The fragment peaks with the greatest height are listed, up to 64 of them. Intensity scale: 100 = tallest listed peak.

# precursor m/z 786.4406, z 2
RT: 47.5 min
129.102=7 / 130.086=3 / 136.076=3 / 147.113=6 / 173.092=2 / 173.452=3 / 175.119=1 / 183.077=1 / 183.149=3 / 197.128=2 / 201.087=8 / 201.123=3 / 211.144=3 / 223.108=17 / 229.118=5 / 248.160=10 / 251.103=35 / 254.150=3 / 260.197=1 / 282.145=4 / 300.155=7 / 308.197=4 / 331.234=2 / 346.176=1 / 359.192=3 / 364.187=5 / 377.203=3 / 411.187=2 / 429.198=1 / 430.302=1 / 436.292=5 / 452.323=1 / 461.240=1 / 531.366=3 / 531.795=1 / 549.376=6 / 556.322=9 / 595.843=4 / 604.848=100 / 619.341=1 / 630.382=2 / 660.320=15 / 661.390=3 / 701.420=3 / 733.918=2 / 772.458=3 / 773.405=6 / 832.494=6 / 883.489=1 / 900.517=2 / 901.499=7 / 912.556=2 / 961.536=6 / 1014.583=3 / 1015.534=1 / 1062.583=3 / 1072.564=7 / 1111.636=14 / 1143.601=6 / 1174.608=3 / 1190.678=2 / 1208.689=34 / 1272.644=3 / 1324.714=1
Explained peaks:
129.102  y1-H2O
130.086  y1-NH3
136.076  immonium Y
147.113  y1
183.149  internal-IP-CO
211.144  internal-IP
223.108  a2
248.160  y2
251.103  b2
308.197  internal-IPP
346.176  b3-H2O
359.192  y3-H2O
364.187  b3
377.203  y3
436.292  internal-PPIK
452.323  internal-PIKL
461.240  b4
549.376  internal-PPIKL
556.322  y10++
595.843  y11-H2O++
604.848  y11++
660.320  y6
661.390  y12++
733.918  y13-H2O++
773.405  y7
883.489  y8-H2O
901.499  y8
912.556  b8
1014.583  y9
1111.636  y10
1190.678  y11-H2O
1208.689  y11
1324.714  b12
Suggested sequence: SYIPPIKLPADETK
P(correct): 0.99
Elemental formula: C73H118N16O22
Mass error: +3.8 ppm
Share of listed intensity explained: 77%
Backbone bonds with an ion: 10 of 13
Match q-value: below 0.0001

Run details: The study's record names Sulfurospirillum multivorans and Sulfurospirillum cavolei NBRC 109482. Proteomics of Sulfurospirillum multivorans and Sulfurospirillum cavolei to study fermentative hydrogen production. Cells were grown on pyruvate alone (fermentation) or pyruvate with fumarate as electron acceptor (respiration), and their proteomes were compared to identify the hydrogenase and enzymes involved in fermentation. The enzyme used for digestion was trypsin. Fragmentation: HCD; instrument: Orbitrap Fusion.